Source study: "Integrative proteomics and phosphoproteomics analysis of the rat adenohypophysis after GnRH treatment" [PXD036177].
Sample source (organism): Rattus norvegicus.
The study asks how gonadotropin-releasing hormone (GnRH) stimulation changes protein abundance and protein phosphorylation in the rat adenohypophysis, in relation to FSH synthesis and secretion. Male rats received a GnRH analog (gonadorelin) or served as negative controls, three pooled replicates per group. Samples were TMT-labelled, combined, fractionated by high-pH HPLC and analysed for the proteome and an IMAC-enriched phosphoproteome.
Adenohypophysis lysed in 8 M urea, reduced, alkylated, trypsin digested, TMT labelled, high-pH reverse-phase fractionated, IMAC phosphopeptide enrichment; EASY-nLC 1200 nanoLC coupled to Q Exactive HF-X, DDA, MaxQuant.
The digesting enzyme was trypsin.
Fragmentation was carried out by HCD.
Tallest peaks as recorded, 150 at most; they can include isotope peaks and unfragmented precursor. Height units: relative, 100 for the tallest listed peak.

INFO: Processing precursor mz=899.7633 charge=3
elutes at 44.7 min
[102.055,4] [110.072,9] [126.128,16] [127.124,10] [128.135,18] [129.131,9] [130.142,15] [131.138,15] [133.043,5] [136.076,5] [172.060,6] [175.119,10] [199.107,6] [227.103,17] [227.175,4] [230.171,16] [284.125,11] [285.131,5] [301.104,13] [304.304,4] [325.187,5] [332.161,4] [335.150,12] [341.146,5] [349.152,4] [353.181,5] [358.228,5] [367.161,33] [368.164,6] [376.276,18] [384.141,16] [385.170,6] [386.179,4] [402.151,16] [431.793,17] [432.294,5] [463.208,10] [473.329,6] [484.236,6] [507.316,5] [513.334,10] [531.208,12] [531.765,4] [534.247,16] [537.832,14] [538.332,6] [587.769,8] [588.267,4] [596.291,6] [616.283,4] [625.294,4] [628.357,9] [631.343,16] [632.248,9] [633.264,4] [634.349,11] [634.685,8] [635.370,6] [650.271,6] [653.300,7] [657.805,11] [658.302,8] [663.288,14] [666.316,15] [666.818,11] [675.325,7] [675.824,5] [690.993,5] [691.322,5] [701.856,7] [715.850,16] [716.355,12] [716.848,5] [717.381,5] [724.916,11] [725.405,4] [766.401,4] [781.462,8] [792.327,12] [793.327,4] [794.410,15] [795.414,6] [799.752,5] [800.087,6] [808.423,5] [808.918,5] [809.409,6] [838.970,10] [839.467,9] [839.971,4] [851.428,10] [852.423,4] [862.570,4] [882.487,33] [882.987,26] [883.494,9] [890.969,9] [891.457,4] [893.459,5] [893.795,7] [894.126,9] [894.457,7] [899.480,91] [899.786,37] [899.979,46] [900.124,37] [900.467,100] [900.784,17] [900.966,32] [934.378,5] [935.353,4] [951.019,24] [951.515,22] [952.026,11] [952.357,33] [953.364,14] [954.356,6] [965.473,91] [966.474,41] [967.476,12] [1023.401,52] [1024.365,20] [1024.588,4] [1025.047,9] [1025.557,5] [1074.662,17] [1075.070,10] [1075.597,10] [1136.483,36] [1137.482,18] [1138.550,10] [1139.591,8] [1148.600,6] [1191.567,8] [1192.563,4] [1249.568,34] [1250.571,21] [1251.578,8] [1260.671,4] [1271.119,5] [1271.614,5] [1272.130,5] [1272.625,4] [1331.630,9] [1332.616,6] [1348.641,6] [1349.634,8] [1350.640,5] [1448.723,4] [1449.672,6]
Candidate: [+229.1629]-QC[+57.0215]IYGNPEGTVLLAC[+57.0215]EEAQC[+57.0215]R
Match confidence: high
Other possibilities: none in contention
Formula: C109[13C]4H182N31[15N]O38S3
Share of listed intensity explained: 38%
Protein match: Carboxypeptidase N subunit 2 (Cpn2, A6JRV3)
Protein positions: 498-518
Species: Rattus norvegicus
Order not shown by the fragments: C2-I3, P7-E8
Peak assignments: {"175.119": "y1+", "335.150": "y2+", "463.208": "y3+", "534.247": "y4+", "663.288": "y5+", "792.327": "y6+", "952.357": "y7+", "1023.401": "y8+", "1136.483": "y9+", "1249.568": "y10+", "625.294": "y10++", "1348.641": "y11+", "1449.672": "y12+", "358.228": "b1+", "631.343": "b3+", "794.410": "b4+", "851.428": "b5+", "965.473": "b6+", "1191.567": "b8+", "1349.634": "b10+", "616.283": "y10-H2O++", "1331.630": "b10-H2O+", "1332.616": "b10-NH3+", "199.107": "int. PE-CO", "227.103": "int. PE", "227.175": "int. LL", "284.125": "int. PEG", "341.146": "int. NPE", "385.170": "int. PEGT", "102.055": "E immonium", "133.043": "C(cam) immonium", "136.076": "Y immonium", "230.171": "whole tag", "126.128": "tag reporter", "127.124": "tag reporter", "128.135": "tag reporter", "129.131": "tag reporter", "130.142": "tag reporter", "131.138": "tag reporter", "285.131": "int. PEG M+1", "793.327": "y6+ M+1", "795.414": "b4+ M+1", "953.364": "y7+ M+1", "966.474": "b6+ M+1", "967.476": "b6+ M+2", "1137.482": "y9+ M+1", "1192.563": "b8+ M+1", "1250.571": "y10+ M+1", "1251.578": "y10+ M+2", "1350.640": "b10+ M+1"}